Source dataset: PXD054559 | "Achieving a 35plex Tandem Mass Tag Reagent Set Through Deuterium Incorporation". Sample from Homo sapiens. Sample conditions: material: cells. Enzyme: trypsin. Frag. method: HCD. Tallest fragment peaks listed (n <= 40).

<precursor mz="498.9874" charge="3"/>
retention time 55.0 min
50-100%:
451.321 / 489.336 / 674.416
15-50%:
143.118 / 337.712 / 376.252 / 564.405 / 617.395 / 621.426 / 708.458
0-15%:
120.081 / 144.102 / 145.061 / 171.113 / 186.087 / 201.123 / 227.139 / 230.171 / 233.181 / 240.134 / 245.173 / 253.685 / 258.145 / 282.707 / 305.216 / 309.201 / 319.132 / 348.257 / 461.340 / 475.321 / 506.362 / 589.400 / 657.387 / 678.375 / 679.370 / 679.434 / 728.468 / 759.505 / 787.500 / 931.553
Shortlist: {"(+304.21)-ALQGISGLK(+304.21)": "very high, 99%"}
Precursor mass error: -1.5 ppm
Matched intensity: 82%
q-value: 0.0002
Species: Homo sapiens
Fragment assignments: internal-GI-CO 143.118 | internal-SG 145.061 | internal-GI 171.113 | internal-QG 186.087 | internal-IS 201.123 | internal-GIS-H2O 240.134 | internal-GIS 258.145 | y(2)^2 282.707 | tag ion 305.216 | a(1) 348.257 | b(1) 376.252 | y(1) 451.321 | a(2) 461.340 | b(2) 489.336 | y(2) 564.405 | a(3) 589.400 | b(3) 617.395 | y(3) 621.426 | b(4)-NH3 657.387 | b(4) 674.416 | y(4) 708.458 | a(5) 759.505 | b(5) 787.500 | b(7) 931.553